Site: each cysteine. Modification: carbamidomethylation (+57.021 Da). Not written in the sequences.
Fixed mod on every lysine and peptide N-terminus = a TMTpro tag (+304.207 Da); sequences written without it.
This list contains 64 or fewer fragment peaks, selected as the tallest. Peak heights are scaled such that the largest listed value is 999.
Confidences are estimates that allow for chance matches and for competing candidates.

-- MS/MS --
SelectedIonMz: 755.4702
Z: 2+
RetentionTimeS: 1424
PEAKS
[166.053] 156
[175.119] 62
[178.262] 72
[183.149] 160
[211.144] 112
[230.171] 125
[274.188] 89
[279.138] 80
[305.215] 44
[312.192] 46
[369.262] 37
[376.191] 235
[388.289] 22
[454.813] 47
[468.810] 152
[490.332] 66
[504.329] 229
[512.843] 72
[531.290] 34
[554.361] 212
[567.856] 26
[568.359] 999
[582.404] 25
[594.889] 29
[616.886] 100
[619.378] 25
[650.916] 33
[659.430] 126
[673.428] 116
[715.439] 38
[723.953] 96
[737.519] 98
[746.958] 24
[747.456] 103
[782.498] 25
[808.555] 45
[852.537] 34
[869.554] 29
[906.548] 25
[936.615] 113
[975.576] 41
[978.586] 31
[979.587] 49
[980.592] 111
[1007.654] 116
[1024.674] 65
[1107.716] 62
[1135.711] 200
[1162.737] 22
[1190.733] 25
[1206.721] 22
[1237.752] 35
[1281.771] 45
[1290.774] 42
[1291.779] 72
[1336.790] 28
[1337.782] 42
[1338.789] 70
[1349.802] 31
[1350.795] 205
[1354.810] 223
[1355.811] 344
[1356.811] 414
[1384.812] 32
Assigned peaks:
| m/z | ion |
|---|---|
| 175.119 | y1 |
| 274.188 | y2 |
| 531.290 | y4 |
| 554.361 | b4++ |
| 746.958 | precursor-NH3++ |
| 305.215 | intact tag |
First choice: LKEQEVR
Confidence: 80%
Precursor neutral mass: 1508.926 Da
Probably mixed in: KAQAQPIM[Oxidation] (2+, m/z 755.95): y1 166.053, y2 279.138, y3 376.191, b2 808.555, b3 936.615, b4 1007.654, b5 1135.711

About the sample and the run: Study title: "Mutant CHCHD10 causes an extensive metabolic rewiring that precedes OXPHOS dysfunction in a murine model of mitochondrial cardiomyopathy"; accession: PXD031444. Sample species: Mus musculus. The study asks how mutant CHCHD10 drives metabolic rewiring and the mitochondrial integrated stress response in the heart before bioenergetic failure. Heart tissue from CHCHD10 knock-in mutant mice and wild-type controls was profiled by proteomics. Proteins were proteolysed with trypsin. Acquisition details: instrument Orbitrap Fusion Lumos, fragmentation HCD.